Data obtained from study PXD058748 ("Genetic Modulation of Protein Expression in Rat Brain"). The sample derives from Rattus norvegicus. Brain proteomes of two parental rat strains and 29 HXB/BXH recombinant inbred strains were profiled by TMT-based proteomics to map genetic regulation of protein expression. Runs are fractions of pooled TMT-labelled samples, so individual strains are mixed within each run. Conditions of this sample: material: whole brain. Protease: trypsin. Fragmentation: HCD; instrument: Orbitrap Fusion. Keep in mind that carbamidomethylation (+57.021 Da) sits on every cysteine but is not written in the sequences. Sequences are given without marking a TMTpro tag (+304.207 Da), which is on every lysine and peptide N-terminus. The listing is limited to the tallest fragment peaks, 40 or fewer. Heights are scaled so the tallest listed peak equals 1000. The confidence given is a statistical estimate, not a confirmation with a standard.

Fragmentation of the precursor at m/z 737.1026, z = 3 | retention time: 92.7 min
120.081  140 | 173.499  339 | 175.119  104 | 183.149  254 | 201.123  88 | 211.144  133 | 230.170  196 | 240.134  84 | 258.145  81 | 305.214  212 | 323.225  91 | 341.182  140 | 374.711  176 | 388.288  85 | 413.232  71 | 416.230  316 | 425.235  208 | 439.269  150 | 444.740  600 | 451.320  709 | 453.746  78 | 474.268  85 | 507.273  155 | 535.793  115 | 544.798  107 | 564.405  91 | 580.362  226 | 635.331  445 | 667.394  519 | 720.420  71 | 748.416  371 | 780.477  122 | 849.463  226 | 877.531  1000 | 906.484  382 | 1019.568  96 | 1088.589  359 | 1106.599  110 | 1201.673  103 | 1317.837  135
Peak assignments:
| m/z | ion |
|---|---|
| 451.320 | y1 |
| 580.362 | y2 |
| 667.394 | y3 |
| 780.477 | y4 |
| 877.531 | y5 |
| 439.269 | y5^2 |
| 507.273 | b2 |
| 635.331 | b3 |
| 748.416 | b4 |
| 849.463 | b5 |
| 906.484 | b6 |
| 1019.568 | b7 |
| 1106.599 | b8 |
| 1088.589 | b8-H2O |
| 1201.673 | b9-H2O |
| 720.420 | a4 |
| 183.149 | LP-CO internal |
| 201.123 | LS internal |
| 211.144 | LP internal |
| 240.134 | GLS-H2O internal |
| 258.145 | GLS internal |
| 305.214 | tag ion |
Peptide call: SDQLTGLSLLPLSEK, probability 99%
Mods: only the fixed ones
Chemical formula: C86[13C]14H171N19[15N]4O31
Cleavages seen: 12 of 14
Residues the ladder does not order: S1-D2